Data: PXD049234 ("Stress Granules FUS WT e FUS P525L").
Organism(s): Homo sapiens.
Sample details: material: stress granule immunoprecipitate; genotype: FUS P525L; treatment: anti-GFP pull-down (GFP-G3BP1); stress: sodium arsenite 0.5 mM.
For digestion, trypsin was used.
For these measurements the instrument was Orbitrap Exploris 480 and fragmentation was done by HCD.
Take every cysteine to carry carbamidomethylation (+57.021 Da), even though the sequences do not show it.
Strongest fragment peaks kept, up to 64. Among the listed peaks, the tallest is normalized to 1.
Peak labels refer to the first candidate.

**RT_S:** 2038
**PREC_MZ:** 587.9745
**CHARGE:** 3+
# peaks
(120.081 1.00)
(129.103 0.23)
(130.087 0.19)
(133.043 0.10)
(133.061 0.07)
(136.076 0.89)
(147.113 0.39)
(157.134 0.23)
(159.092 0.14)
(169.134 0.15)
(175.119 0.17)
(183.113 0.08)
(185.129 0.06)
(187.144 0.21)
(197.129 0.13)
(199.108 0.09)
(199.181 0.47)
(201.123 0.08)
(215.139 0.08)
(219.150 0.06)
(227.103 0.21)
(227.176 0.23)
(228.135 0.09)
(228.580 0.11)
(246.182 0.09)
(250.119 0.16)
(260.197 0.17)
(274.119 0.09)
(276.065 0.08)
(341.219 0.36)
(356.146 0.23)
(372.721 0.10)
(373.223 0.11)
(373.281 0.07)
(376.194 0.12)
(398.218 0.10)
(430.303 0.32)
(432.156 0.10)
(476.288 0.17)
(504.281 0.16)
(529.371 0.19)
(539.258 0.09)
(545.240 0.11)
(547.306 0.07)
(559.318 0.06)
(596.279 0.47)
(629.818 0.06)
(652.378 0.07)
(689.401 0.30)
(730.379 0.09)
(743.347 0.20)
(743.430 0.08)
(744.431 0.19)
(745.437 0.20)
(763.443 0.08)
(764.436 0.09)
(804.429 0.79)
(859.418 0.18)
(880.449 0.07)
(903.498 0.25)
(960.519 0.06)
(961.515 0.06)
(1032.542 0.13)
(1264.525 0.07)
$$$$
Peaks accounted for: y_1 147.113 | y_2 260.197 | y_3 373.281 | y_3 2+ 187.144 | y_4 430.303 | y_5 529.371 | y_6 689.401 | y_7 804.429 | y_8 903.498 | y_9 1032.542 | y_11 2+ 629.818 | b_2 227.176 | b_3 341.219 | b_4 504.281 | b_6 730.379 | b_7 859.418 | y_1-H2O 129.103 | y_1-NH3 130.087 | a_2 199.181 | a_4 476.288 | PE-CO internal 199.108 | PE internal 227.103 | LN internal 228.135 | DC internal 276.065 | PEE internal 356.146 | DCVG internal 432.156 | C(cam) immonium 133.043 | Y immonium 136.076
Likeliest peptide: LLNYPEEVDCVGLIK
Reliability: firm
Mods: only the fixed ones
Formula: C79H128N18O25S
Calculated monoisotopic mass: 1760.9019 Da
Precursor error: -0.1 ppm
Matched intensity: 57%
Backbone bonds with an ion: 12 of 14
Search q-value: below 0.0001
Source protein: Centrosomal protein of 44 kDa (CEP44, Q9C0F1)
Taxon: Homo sapiens
Precursor neutral mass: 1760.902 Da